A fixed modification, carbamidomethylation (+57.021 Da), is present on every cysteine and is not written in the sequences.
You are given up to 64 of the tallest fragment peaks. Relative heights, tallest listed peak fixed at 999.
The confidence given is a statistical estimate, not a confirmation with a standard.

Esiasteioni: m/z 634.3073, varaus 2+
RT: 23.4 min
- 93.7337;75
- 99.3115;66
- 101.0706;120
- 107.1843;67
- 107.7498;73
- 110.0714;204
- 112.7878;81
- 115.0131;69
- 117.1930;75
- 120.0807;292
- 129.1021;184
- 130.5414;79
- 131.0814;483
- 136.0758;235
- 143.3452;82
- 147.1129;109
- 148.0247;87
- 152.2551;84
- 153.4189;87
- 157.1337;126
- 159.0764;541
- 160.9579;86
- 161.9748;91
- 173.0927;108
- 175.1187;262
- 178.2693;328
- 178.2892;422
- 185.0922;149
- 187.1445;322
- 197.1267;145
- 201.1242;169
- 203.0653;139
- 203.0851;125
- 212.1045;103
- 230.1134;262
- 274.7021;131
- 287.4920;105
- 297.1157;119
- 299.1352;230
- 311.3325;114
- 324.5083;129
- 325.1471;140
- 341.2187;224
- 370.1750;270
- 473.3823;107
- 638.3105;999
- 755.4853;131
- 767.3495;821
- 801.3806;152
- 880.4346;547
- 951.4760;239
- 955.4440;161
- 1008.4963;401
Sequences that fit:
1. SATGALEGQMFR | 99%
Modifications: none
Chemical formula: C53H86N16O18S
Precursor error: -2.1 ppm
Explained intensity: 52%
Backbone bonds with an ion: 7 of 11
Precursor neutral mass: 1266.600 Da
Peptide ends: one end was not made by the enzyme
Explained peaks: y5 638.31, y6 767.35, y7 880.43, b2 159.08, a2 131.08, y9 1008.50, F immonium 120.08, b5-H2O 370.18, y1 175.12, internal ATG 230.11, y8 951.48, b4-H2O 299.14, Q immonium 101.07, internal AT 173.09, internal ATG-H2O 212.10

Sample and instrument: The sample material stems from Homo sapiens. The digestion used trypsin. Measured on Thermo Orbitrap Fusion Lumos Tribrid (HCD).